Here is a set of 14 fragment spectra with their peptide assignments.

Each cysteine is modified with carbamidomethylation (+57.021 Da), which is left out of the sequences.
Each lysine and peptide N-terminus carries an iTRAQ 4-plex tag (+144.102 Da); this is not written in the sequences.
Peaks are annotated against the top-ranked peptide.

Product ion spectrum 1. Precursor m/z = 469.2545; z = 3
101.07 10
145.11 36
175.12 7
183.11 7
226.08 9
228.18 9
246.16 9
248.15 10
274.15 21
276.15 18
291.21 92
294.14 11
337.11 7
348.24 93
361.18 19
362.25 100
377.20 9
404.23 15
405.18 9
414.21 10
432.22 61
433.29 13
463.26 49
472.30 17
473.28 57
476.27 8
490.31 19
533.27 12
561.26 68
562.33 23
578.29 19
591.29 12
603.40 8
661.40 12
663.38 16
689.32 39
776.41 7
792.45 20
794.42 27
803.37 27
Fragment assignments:
101.07,imm. Q
145.11,cleaved tag
246.16,a1+
274.15,b1+
291.21,y1+
361.18,b2+
362.25,y2+
404.23,a3+
414.21,b3-H2O+
432.22,b3+
472.30,y3-H2O+
473.28,y3-NH3+
490.31,y3+
533.27,a4+
561.26,b4+
603.40,y4+
689.32,b5+
803.37,b6+
Potential peptides: {"ESAEQNLQAK": "very strong, 99%"}
Chemical formula: C53[13C]6H100N16[15N]2O21
Share of listed intensity explained: 61%

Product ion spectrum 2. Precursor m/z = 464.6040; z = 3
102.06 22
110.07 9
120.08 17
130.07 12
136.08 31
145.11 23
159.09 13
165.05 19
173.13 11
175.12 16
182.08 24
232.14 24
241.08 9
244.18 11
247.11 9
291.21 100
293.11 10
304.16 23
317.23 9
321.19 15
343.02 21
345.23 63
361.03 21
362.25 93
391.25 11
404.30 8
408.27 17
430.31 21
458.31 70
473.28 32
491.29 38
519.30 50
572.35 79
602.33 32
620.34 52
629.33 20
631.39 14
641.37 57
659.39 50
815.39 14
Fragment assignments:
102.06,imm. E
145.11,cleaved tag
232.14,b1+
291.21,y1+
317.23,a2+
345.23,b2+
362.25,y2+
430.31,a3+
458.31,b3+
473.28,y3-H2O+
491.29,y3+
572.35,b4+
602.33,y4-H2O+
620.34,y4+
631.39,a5+
641.37,b5-H2O+
659.39,b5+
Potential peptides: {"SLLNSLEEAK": "very strong, 99%"}
Chemical formula: C55[13C]6H106N14[15N]2O20
Share of listed intensity explained: 67%

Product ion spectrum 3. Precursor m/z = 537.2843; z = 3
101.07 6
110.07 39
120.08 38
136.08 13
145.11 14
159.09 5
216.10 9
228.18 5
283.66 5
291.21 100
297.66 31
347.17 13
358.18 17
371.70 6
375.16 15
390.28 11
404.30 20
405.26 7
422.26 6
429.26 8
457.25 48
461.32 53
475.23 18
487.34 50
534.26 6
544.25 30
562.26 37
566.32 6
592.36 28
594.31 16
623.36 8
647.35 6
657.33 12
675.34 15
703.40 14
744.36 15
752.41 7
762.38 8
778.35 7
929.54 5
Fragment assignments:
101.07,imm. Q
145.11,cleaved tag
216.10,internal QS
291.21,y1+
347.17,b2+
404.30,y2+
461.32,y3+
475.23,b3+
534.26,a4+
544.25,b4-H2O+
562.26,b4+
592.36,y4+
647.35,a5+
657.33,b5-H2O+
675.34,b5+
703.40,y5-NH3+
744.36,b6-H2O+
762.38,b6+
Potential peptides: {"SDQSLSQQMGLK": "very strong, 99%"}
Chemical formula: C61[13C]6H116N18[15N]2O23S
Share of listed intensity explained: 53%

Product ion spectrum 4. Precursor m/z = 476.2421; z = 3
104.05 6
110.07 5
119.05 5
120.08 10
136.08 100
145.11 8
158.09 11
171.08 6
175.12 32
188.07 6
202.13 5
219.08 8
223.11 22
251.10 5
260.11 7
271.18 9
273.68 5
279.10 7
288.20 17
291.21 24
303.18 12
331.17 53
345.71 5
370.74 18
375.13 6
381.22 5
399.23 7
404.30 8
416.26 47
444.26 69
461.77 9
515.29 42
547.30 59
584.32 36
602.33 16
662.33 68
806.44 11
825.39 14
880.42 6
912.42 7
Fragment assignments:
104.05,imm. M
136.08,imm. Y
145.11,cleaved tag
158.09,y1-NH3+
175.12,y1+
202.13,b1+
223.11,internal SY-CO
251.10,internal SY
260.11,internal MQ
271.18,y2-NH3+
279.10,internal YD
288.20,y2+
303.18,a2+
331.17,b2+
375.13,internal DMQ
399.23,y3-NH3+
416.26,y3+
444.26,b3+
515.29,b4+
547.30,y4+
584.32,b5-H2O+
602.33,b5+
662.33,y5+
825.39,y6+
880.42,b7+
912.42,y7+
Potential peptides: {"GELASYDMQLR": "very strong, 99%"}
Chemical formula: C58[13C]3H99N16[15N]O20S
Share of listed intensity explained: 84%

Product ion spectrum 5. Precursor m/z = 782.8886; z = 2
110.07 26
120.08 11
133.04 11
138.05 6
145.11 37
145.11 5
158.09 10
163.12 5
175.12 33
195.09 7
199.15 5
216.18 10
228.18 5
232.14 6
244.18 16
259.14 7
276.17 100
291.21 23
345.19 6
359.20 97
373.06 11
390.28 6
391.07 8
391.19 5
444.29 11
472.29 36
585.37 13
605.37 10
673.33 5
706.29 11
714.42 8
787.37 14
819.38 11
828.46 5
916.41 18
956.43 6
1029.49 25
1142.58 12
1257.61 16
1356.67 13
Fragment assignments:
145.11,cleaved tag
158.09,y1-NH3+
175.12,y1+
216.18,a1+
244.18,b1+
259.14,y2-NH3+
276.17,y2+
359.20,b2+
391.19,y3+
444.29,a3+
472.29,b3+
585.37,b4+
673.33,y6-CH4SO+
714.42,b5+
787.37,y7-CH4SO+
828.46,b6+
916.41,y8-CH4SO+
1029.49,y9-CH4SO+
1142.58,y10-CH4SO+
1257.61,y11-CH4SO+
Potential peptides: {"VDILENQAM(ox)DTR": "very strong, 99%"}
Chemical formula: C61[13C]3H109N18[15N]O24S
Share of listed intensity explained: 71%

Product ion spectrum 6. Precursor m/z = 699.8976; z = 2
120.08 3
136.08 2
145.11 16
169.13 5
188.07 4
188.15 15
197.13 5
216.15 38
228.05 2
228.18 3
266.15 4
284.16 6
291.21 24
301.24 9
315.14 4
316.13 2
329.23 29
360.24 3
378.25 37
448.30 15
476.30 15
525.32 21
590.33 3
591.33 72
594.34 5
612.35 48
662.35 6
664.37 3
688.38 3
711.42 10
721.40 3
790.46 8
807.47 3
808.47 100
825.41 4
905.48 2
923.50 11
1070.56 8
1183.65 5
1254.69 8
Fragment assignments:
120.08,imm. F
145.11,cleaved tag
169.13,internal PV-CO
188.15,a1+
197.13,internal PV
216.15,b1+
266.15,internal PVS-H2O
284.16,internal PVS
291.21,y1+
301.24,a2+
329.23,b2+
360.24,y2-H2O+
378.25,y2+
448.30,a3+
476.30,b3+
525.32,y3+
591.33,b4+
594.34,y4-H2O+
612.35,y4+
688.38,b5+
711.42,y5+
790.46,y6-H2O+
808.47,y6+
905.48,y7-H2O+
923.50,y7+
1070.56,y8+
1183.65,y9+
Potential peptides: {"ALFDPVSFSK": "very strong, 99%"}
Chemical formula: C61[13C]6H103N13[15N]2O17
Share of listed intensity explained: 91%

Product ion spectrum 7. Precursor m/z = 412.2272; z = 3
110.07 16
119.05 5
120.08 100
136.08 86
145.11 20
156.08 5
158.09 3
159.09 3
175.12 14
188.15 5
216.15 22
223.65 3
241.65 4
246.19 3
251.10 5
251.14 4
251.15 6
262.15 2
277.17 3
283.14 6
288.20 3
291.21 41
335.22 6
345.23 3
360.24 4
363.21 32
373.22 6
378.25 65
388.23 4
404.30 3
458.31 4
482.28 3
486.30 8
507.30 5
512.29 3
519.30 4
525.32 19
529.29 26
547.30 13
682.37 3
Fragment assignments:
120.08,imm. F
136.08,imm. Y
145.11,cleaved tag
188.15,a1+
216.15,b1+
251.10,internal SY
291.21,y1+
335.22,a2+
360.24,y2-H2O+
363.21,b2+
378.25,y2+
507.30,y3-H2O+
519.30,a4+
525.32,y3+
529.29,b4-H2O+
547.30,b4+
Potential peptides: {"AFPSYFSK": "very strong, 99%"}
Chemical formula: C55[13C]6H87N11[15N]2O14
Share of listed intensity explained: 80%

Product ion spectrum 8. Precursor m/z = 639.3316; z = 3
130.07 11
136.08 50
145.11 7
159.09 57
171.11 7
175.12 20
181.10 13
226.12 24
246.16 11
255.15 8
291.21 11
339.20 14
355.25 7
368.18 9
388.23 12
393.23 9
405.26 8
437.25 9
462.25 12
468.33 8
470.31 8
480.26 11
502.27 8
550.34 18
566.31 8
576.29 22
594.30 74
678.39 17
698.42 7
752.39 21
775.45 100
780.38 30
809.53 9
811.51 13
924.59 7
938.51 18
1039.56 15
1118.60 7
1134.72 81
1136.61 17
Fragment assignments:
136.08,imm. Y
145.11,cleaved tag
159.09,imm. W
175.12,y1+
226.12,internal PQ
246.16,b1+
339.20,internal PQL
388.23,y6++
393.23,b2+
437.25,y3+
462.25,b3-H2O+
480.26,b3+
502.27,internal YPQL
550.34,y4+
566.31,a4+
576.29,b4-H2O+
594.30,b4+
678.39,y5+
752.39,a5+
775.45,y6+
780.38,b5+
938.51,y7+
1039.56,y8+
1118.60,y9-H2O+
1136.61,y9+
Potential peptides: {"TFSNWPTYPQLYVR": "very strong, 99%"}
Chemical formula: C89[13C]3H130N21[15N]O23
Share of listed intensity explained: 74%

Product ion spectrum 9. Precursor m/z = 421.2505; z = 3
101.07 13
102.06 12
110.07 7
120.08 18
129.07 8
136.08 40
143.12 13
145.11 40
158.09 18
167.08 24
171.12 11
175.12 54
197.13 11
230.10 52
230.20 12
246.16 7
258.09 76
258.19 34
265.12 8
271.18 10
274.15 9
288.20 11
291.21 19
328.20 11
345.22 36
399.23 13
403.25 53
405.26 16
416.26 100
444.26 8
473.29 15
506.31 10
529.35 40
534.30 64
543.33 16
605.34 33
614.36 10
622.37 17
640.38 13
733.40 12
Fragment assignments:
101.07,imm. Q
102.06,imm. E
120.08,imm. F
129.07,internal AG
145.11,cleaved tag
158.09,y1-NH3+
175.12,y1+
230.20,a1+
258.19,b1+
271.18,y2-NH3+
288.20,y2+
328.20,y3-NH3+
345.22,y3+
399.23,y4-NH3+
405.26,b2+
416.26,y4+
506.31,a3+
529.35,y5+
534.30,b3+
605.34,b4+
640.38,y6-NH3+
733.40,b5+
Potential peptides: {"IFEAQIAGLR": "very strong, 99%"}
Chemical formula: C55[13C]3H96N15[15N]O15
Share of listed intensity explained: 59%

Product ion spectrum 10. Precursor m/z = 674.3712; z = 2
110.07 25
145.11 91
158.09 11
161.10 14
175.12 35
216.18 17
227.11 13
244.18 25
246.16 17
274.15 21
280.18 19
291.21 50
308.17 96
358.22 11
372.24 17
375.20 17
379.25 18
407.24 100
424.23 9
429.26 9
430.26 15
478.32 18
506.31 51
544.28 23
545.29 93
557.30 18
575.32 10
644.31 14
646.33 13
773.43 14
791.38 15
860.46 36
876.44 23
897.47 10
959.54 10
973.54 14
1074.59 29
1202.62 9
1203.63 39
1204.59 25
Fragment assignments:
145.11,cleaved tag
158.09,y1-NH3+
175.12,y1+
246.16,a1+
274.15,b1+
375.20,b2+
557.30,b4-H2O+
575.32,b4+
773.43,y9+
860.46,y10+
973.54,y11+
1074.59,y12+
Potential peptides: {"ETLSVGSVAAGGR": "strong, 90%"}
Chemical formula: C53[13C]3H98N17[15N]O20
Share of listed intensity explained: 29%

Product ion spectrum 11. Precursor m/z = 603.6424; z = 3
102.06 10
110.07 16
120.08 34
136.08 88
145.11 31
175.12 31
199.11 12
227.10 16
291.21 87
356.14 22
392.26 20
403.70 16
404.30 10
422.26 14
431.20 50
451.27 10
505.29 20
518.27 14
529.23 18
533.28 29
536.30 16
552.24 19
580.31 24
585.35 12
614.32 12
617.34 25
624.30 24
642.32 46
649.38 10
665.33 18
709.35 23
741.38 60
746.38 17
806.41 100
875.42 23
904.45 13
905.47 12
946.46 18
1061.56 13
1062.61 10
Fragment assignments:
102.06,imm. E
110.07,imm. H
136.08,imm. Y
145.11,cleaved tag
175.12,y1+
199.11,internal PE-CO
227.10,internal PE
356.14,internal PEE
403.70,y6++
451.27,y3+
529.23,b3+
580.31,y4+
614.32,a4+
624.30,b4-H2O+
642.32,b4+
709.35,y5+
741.38,b5+
806.41,y6+
904.45,b6+
905.47,y7+
Potential peptides: {"HCSLVYVPEEIYR": "very strong, 99%"}
Chemical formula: C79[13C]3H125N20[15N]O23S
Share of listed intensity explained: 56%

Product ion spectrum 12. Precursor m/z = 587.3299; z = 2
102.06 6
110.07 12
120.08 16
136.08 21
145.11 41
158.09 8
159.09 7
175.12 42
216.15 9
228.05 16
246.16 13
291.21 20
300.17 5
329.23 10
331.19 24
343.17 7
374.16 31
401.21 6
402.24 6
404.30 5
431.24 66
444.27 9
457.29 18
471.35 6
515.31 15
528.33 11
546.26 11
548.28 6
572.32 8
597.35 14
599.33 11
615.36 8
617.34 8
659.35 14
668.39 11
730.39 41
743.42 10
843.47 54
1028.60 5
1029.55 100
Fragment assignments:
145.11,cleaved tag
158.09,y1-NH3+
159.09,imm. W
175.12,y1+
246.16,y2+
331.19,b1+
343.17,y3-NH3+
431.24,y4+
444.27,b2+
515.31,b3+
546.26,y5+
659.35,y6+
730.39,y7+
743.42,b5+
843.47,y8+
Potential peptides: {"WLAIDANAR": "very strong, 99%"}
Chemical formula: C50[13C]3H84N15[15N]O14
Share of listed intensity explained: 50%

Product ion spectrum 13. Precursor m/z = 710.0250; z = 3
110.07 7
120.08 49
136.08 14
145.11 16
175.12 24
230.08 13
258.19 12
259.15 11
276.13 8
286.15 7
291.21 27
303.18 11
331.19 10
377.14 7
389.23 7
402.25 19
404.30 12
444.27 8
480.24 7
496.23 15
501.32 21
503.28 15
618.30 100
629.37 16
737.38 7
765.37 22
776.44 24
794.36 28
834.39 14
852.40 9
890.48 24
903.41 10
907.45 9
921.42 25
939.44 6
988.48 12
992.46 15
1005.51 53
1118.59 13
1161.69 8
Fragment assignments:
120.08,imm. F
145.11,cleaved tag
175.12,y1+
230.08,internal ND
258.19,b1+
276.13,internal FQ
286.15,y2-NH3+
303.18,y2+
377.14,internal NDF
389.23,b2+
402.25,y3+
501.32,y4+
503.28,b3+
618.30,b4+
629.37,y5+
737.38,a5+
765.37,b5+
776.44,y6+
834.39,b6-H2O+
852.40,b6+
890.48,y7+
921.42,b7-H2O+
939.44,b7+
992.46,b8-H2O+
Potential peptides: {"LMNDFSSALNNFQVVQR selected as M+1": "strong, 90%"}
Chemical formula: C90[13C]3H147N26[15N]O28S
Share of listed intensity explained: 66%

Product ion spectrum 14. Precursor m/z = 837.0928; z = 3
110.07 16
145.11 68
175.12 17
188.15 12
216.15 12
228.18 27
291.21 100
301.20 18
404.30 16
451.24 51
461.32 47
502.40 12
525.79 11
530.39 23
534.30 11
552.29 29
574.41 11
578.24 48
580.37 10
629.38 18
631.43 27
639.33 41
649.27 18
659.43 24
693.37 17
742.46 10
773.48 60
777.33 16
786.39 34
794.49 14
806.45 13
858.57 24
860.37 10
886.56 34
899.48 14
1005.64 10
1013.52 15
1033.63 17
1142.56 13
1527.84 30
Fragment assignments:
110.07,imm. H
145.11,cleaved tag
175.12,y1+
525.79,b6++
580.37,b2+
693.37,y5+
806.45,y6+
Potential peptides: {"YKPVCNQVECHLYLNQR": "strong, 90%"}
Chemical formula: C104[13C]6H173N31[15N]2O30S2
Share of listed intensity explained: 15%

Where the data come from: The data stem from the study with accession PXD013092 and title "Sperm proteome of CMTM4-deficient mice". This sample is of Mus musculus origin. Experimental condition: material: sperm; itraq mix: Cmtm4 knockout and wild type. The protein sample was treated with trypsin for digestion. Mass spectrometer: Q Exactive.